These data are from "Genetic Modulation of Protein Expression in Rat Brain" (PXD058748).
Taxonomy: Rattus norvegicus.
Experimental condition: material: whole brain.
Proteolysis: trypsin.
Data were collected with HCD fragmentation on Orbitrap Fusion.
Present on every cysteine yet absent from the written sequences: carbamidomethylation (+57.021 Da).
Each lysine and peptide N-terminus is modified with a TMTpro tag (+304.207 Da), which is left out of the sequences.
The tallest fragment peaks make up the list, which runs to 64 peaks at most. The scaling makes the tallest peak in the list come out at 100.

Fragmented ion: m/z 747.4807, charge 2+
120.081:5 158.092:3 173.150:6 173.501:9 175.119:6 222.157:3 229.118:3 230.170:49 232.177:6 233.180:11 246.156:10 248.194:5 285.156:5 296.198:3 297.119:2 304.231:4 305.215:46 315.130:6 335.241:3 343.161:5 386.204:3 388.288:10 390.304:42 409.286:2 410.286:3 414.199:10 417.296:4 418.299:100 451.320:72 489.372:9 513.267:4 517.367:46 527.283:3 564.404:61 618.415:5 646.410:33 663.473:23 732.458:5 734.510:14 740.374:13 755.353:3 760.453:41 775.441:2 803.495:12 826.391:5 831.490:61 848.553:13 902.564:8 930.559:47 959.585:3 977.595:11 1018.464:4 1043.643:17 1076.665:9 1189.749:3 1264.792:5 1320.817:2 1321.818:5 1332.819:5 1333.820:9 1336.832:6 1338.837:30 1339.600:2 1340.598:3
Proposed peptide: LVENAVLK
Probability correct: 99%
Elemental formula: C56[13C]14H122N12[15N]4O18
Calculated mass: 1492.9474 Da
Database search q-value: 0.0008
Order not shown by the fragments: none
Fragment ions: {"229.118": "int(VE)", "285.156": "int(NAV)", "297.119": "int(ENA-H2O)", "305.215": "intact tag", "315.130": "int(ENA)", "343.161": "int(VEN)", "390.304": "a1", "414.199": "int(VENA)", "418.299": "b1", "451.320": "y1", "489.372": "a2", "517.367": "b2", "564.404": "y2", "618.415": "a3", "646.410": "b3", "663.473": "y3", "732.458": "a4", "734.510": "y4", "760.453": "b4", "803.495": "a5", "831.490": "b5", "848.553": "y5", "902.564": "a6", "930.559": "b6", "959.585": "y6-H2O", "977.595": "y6", "1043.643": "b7", "1076.665": "y7"}